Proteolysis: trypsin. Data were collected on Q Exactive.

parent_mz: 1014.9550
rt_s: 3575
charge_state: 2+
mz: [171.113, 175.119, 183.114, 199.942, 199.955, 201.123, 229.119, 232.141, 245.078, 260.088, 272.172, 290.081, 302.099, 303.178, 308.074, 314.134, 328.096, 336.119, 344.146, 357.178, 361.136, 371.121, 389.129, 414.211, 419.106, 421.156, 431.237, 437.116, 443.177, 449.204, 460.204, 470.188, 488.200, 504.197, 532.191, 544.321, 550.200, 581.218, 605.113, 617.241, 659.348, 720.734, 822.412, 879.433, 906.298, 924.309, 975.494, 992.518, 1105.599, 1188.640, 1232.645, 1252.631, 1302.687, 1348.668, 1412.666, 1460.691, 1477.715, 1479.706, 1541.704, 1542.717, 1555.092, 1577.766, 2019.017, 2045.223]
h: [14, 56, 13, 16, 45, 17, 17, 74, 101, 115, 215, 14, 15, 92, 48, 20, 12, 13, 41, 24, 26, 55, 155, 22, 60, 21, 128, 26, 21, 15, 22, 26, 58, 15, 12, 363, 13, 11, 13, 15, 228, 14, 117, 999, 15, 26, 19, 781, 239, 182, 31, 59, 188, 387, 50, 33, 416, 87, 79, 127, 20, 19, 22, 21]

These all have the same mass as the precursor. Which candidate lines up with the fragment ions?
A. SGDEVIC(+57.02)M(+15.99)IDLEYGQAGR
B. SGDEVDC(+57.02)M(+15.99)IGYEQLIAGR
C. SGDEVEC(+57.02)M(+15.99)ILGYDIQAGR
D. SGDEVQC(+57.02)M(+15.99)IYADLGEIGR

Candidate C. Matched b and y fragment ions: 8 for A, 7 for B, 18 for C and 6 for D.

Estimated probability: 99%
Fragment matches: LG internal 171.11, y1 175.12, EV-CO internal 201.12, EV internal 229.12, y2 232.14, DE internal 245.08, b3 260.09, EC(+57.02) internal 290.08, GDE internal 302.10, y3 303.18, C(+57.02)M(+15.99) internal 308.07, GYD internal 336.12, DEV internal 344.15, DIQ internal 357.18, a4 361.14, b4-H2O 371.12, b4 389.13, y4-NH3 414.21, EC(+57.02)M(+15.99)-H2O internal 419.11, C(+57.02)M(+15.99)I internal 421.16, y4 431.24, EC(+57.02)M(+15.99) internal 437.12, LGYD internal 449.20, a5 460.20, b5-H2O 470.19, b5 488.20, y5 544.32, EC(+57.02)M(+15.99)I internal 550.20, b6 617.24, y6 659.35, y7 822.41, y8 879.43, b8-H2O 906.30, b8 924.31, y9-NH3 975.49, y9 992.52, y10 1105.60, y11-CH4SO 1188.64, y11 1252.63, y12-CH4SO 1348.67, y12 1412.67, y13-CH4SO 1477.72, y13 1541.70, y13 iso1 1542.72